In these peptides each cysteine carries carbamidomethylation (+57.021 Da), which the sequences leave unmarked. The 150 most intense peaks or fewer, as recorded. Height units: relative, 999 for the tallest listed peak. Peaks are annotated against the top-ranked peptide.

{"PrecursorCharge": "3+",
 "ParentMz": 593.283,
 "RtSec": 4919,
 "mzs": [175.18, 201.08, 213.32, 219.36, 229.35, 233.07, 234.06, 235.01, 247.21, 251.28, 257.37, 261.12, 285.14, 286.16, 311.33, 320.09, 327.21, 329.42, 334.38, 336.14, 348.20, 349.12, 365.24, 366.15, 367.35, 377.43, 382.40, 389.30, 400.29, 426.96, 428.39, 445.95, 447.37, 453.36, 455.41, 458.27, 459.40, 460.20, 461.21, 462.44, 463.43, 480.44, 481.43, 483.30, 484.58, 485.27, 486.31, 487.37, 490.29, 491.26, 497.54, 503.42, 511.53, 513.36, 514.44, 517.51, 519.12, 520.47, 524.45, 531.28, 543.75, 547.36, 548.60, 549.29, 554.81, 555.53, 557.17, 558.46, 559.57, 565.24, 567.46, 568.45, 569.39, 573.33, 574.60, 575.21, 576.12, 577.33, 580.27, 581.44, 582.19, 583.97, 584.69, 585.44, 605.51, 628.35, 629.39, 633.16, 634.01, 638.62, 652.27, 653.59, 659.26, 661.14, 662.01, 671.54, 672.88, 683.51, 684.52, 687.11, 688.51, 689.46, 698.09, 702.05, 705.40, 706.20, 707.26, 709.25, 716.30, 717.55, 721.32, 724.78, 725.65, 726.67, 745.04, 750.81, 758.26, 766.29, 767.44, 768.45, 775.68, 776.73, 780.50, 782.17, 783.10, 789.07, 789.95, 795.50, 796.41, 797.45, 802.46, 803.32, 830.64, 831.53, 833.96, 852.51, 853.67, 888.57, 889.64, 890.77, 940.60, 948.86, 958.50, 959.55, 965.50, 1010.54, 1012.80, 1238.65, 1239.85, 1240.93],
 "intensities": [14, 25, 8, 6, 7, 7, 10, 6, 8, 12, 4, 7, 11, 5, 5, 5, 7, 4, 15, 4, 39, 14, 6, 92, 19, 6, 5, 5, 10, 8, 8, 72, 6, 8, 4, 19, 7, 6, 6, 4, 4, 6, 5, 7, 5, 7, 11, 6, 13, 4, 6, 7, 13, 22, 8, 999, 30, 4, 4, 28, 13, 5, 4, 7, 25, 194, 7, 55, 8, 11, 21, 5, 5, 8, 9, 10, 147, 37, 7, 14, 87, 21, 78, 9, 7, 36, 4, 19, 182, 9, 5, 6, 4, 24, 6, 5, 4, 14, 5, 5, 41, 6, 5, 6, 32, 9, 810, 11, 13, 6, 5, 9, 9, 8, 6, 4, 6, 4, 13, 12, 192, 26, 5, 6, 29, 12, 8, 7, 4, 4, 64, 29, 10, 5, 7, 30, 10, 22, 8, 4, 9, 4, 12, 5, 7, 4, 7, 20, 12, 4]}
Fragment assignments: 201.08 = a2, 348.20 = b3-H2O, 366.15 = b3, 367.35 = b3 isotope, 445.95 = y7++, 513.36 = b4, 514.44 = b4 isotope, 517.51 = y12+++, 576.12 = y9++, 628.35 = b5, 629.39 = b5 isotope, 661.14 = b10++, 707.26 = y11++, 775.68 = y12++, 802.46 = b13++, 888.57 = b7, 889.64 = b7 isotope
Best candidate: DIHFDMEYLRPADR
Confidence in the match: 0.99
Calculated mass: 1776.8254 Da; Explained intensity: 59%; Cleavages seen: 7 of 13; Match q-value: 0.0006; Protein match: Spore germination protein (HNR31_003768, A0A7V9ZAC4); Organism: Thermaerobacillus caldiproteolyticus

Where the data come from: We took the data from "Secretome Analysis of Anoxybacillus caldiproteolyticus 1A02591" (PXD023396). The biological material was derived from Thermaerobacillus caldiproteolyticus. Sample conditions: strain: 1A02591; material: culture supernatant (secretome); medium: casein medium (0.3% casein, 0.2% yeast extract, artificial seawater, pH 7.5); time: 12 h growth at 55°C; extract: TCA/acetone precipitated proteins, trypsin digest; genome: JAEILW000000000. Proteins were subjected to digestion with trypsin. The peptide ions were fragmented by CID; the mass spectrometer was LTQ Orbitrap Elite. Expect fragment mass errors of up to 0.5 m/z.